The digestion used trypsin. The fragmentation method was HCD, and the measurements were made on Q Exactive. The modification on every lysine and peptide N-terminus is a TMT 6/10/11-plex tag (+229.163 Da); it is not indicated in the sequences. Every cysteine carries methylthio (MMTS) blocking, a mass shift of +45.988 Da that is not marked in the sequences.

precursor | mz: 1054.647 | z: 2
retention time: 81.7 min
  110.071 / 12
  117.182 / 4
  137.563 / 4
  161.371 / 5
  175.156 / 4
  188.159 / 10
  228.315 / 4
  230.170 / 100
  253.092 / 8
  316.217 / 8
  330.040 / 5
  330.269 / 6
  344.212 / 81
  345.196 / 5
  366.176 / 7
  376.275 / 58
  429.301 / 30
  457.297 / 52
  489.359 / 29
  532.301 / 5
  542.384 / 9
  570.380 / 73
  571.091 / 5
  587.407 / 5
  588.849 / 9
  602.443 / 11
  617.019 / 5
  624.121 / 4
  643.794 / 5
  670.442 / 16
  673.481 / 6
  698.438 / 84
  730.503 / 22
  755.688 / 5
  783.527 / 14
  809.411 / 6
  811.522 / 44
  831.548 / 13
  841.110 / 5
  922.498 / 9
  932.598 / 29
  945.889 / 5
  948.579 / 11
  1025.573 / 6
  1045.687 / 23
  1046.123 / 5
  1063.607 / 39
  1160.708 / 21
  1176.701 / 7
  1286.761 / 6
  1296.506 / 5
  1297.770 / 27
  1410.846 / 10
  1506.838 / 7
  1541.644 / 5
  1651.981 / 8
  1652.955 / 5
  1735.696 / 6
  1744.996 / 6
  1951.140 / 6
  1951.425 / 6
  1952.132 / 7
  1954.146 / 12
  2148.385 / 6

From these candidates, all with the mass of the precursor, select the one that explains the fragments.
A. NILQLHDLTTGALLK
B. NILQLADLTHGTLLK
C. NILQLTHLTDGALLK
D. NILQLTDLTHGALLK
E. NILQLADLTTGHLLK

A: NILQLHDLTTGALLK. Compare the matched b and y ions: 22 for A, 12 for B, 14 for C, 14 for D and 12 for E.

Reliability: 99%
Peaks accounted for:
- y1, 376.275
- y2, 489.359
- y3, 602.443
- y4, 673.481
- y5, 730.503
- y6, 831.548
- y7, 932.598
- y8, 1045.687
- y9, 1160.708
- y10, 1297.770
- y11, 1410.846
- y13, 1651.981
- b1, 344.212
- b2, 457.297
- b3, 570.380
- b4, 698.438
- b5, 811.522
- b6, 948.579
- b7, 1063.607
- b8, 1176.701
- b8²⁺, 588.849
- b12, 1506.838
- a1, 316.217
- a2, 429.301
- a3, 542.384
- a4, 670.442
- a5, 783.527
- parent-NH3²⁺, 1046.123
- internal HD, 253.092
- internal LHD, 366.176
- Imm-H, 110.071
- cleaved tag, 230.170